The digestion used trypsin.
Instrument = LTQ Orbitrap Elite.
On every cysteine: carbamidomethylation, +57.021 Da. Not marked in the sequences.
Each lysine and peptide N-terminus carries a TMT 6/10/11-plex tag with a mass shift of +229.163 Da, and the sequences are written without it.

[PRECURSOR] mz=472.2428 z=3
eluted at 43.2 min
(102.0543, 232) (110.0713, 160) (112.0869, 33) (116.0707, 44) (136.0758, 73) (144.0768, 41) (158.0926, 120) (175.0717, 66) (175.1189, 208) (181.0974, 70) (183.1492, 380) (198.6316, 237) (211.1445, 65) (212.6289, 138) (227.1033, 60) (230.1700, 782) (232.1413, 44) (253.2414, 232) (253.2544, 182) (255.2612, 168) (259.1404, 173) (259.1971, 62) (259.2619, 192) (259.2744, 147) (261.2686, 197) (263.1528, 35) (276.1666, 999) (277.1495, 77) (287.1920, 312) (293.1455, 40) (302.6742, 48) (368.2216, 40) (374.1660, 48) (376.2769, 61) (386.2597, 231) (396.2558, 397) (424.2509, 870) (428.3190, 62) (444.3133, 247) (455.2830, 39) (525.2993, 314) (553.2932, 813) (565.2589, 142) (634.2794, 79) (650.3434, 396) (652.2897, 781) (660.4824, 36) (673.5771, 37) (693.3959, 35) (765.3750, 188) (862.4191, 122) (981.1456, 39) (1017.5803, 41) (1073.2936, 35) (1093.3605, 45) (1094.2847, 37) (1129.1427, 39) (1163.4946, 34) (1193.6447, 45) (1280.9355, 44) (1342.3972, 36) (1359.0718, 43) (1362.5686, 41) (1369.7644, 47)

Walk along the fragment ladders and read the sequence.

Given a precursor m/z of 472.2428 and a charge of 3+, the neutral mass equals 1413.707 Da.

The y ions, taken from the C-terminus, build up from water plus a proton (19.018):
y1 175.1189: +156.1011 = R
y2 276.1666: +101.0477 = T
y ion 565.2589: +289.0923 = a gap, perhaps C(+57.02) + E
y ion 652.2897: +87.0308 = S
y ion 765.3750: +113.0853 = L/I
y ion 862.4191: +97.0441 = P
How far from the last y ion to MH+? 552.29 = a gap, perhaps H + W, after taking off the terminal +229.16

b ions in order from the N-terminus, measured from a proton (1.007):
b1 287.1920: +286.1847 = G with the terminal +229.16
b2 424.2509: +137.0589 = H
b3 553.2932: +129.0423 = E
b4 650.3434: +97.0502 = P

Result: GHEPLS[gap 289.0923]TR, incomplete where a mass is shown. Each L may be isoleucine.

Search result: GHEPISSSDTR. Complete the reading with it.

SSD accounts for the 289.0923 gap (calc. 289.091).
Calculated mass 1413.705 Da; observed 1413.707 Da.

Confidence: 99%
Peak identities: immonium E = 102.0543; immonium H = 110.0713; immonium R-NH3 = 112.0869; y1-NH3 = 158.0926; internal-SS = 175.0717; y1 = 175.1189; internal-PI-CO = 183.1492; internal-PI = 211.1445; b2++ = 212.6289; internal-EP = 227.1033; tag ion = 230.1700; y2-NH3 = 259.1404; a1 = 259.1971; y2 = 276.1666; b3++ = 277.1495; b1 = 287.1920; y3-NH3 = 374.1660; a2 = 396.2558; b2 = 424.2509; a3 = 525.2993; b3 = 553.2932; y5 = 565.2589; y6-H2O = 634.2794; b4 = 650.3434; y6 = 652.2897; y7 = 765.3750; y8 = 862.4191